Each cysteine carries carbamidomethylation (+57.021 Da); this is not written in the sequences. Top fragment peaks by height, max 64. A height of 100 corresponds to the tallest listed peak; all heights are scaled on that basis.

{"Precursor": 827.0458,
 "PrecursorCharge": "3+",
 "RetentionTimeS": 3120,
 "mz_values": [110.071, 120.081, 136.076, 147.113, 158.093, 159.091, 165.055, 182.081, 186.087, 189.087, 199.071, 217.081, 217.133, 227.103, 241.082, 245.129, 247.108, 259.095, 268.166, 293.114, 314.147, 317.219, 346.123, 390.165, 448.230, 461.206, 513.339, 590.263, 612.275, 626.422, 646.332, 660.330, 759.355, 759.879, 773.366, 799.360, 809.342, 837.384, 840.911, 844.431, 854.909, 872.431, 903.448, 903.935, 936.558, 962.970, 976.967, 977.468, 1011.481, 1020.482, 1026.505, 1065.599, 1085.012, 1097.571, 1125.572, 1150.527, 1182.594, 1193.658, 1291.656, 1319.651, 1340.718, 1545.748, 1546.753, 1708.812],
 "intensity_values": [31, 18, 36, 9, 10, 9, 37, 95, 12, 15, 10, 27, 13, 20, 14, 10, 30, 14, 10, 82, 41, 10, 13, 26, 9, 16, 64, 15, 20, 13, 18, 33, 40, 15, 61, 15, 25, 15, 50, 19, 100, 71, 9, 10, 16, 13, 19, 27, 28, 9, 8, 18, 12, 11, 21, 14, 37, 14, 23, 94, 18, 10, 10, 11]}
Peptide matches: {"RYYEFLPGVGHPEYPFSEEY": "99%"}
PTMs: none
Elemental formula: C119H155N25O34
Calculated monoisotopic mass: 2478.1168 Da
Precursor mass error: -0.5 ppm
Explained intensity: 61%
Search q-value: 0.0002
Neutral mass: 2478.116 Da
Stretches of unproven order: R1-E4, F5-L6, P7-G8, P12-E13, P15-F16
Peak annotations:
mz,ion
854.909,b14^2
182.081,y1
1319.651,b11
293.114,y2-18
872.431,b6
1182.594,b10
136.076,Y immonium
660.330,b11^2
110.071,H immonium
1011.481,b17-18^2
977.468,b16^2 iso1
217.081,SE internal
390.165,PEY internal
1291.656,a11
1125.572,b9
227.103,PE internal
612.275,b4
976.967,b16^2
844.431,a6
120.081,F immonium
461.206,PFSE internal
189.087,SE-28 internal
346.123,SEE internal
217.133,PF-28 internal
1085.012,b18^2
1708.812,b14
1097.571,a9
268.166,LPG internal
1546.753,b13 iso1
245.129,PF internal
1545.748,b13
199.071,SE-18 internal
448.230,PGVGH internal
1020.482,b17^2
1026.505,b8
Further peaks fit a co-eluting peptide: NAQFQEYFIPVAVK [z=2] - y1 147.113, b2 186.087, b3 314.147, y3 317.219, y5 513.339, y6 626.422, y8 936.558, y9 1065.599, y10 1193.658, y11 1340.718

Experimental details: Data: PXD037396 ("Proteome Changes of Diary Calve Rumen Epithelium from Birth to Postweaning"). Material from Bos taurus was analysed. Sample details: strain: Holstein; material: rumen epithelium. Digestion was done with trypsin. Mass spectrometer Q Exactive HF, fragmentation HCD.